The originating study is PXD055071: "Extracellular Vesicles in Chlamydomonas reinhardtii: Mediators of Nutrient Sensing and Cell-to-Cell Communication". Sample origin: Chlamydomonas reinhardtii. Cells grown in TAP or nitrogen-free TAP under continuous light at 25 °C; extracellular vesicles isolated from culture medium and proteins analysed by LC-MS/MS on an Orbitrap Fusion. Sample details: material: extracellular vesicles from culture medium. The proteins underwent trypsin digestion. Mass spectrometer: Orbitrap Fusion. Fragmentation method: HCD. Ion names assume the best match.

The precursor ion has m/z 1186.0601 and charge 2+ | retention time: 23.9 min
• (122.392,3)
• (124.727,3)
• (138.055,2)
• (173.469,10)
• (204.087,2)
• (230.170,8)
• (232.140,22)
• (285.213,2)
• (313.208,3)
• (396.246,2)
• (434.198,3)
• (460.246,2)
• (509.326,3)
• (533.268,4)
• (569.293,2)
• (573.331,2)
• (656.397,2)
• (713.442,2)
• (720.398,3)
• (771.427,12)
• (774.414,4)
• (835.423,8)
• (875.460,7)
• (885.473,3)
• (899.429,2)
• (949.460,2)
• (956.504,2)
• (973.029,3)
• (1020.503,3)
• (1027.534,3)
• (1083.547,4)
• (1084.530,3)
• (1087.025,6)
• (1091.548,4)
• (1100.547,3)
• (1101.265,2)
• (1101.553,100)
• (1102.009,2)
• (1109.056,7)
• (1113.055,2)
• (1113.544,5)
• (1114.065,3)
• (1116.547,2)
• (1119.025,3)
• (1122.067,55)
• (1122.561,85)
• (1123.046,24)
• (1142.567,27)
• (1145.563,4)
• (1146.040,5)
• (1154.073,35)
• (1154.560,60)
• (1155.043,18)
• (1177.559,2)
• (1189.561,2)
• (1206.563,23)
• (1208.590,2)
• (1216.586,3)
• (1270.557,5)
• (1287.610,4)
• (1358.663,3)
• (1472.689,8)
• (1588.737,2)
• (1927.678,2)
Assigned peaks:
* 230.170 = cleaved tag
* 232.140 = y2
* 434.198 = y4
* 460.246 = b2-CH4SO
* 533.268 = y5
* 569.293 = internal PETGAI
* 573.331 = b3-CH4SO
* 720.398 = b4-CH4SO
* 774.414 = y8
* 835.423 = b5-CH4SO
* 875.460 = y9
* 899.429 = b5
* 949.460 = b6-CH4SO
* 1020.503 = b7-CH4SO
* 1083.547 = y11-H2O
* 1084.530 = y11-NH3
* 1101.553 = y11
* 1177.559 = parent-NH3++
* 1206.563 = b9-CH4SO
* 1216.586 = y12
* 1270.557 = b9
* 1287.610 = y13
* 1358.663 = y14
* 1472.689 = y15
Peptide candidates: {"(+229.16)-M(+15.99)M(+15.99)LFDNAADPETGAIVSDGR": "99%"}
Formula: C96[13C]4H160N25[15N]O36S2; Monoisotopic mass: 2370.1035 Da; Mass error: +0.9 ppm; Matched intensity: 35%; Backbone bonds with an ion: 10 of 19; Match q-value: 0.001; Protein: 1,3-beta-glucan synthase (CHLRE_13g574900v5, A0A2K3CZX6); Position in protein: 970-989; Protein's organism: Chlamydomonas reinhardtii; Precursor neutral mass: 2370.106 Da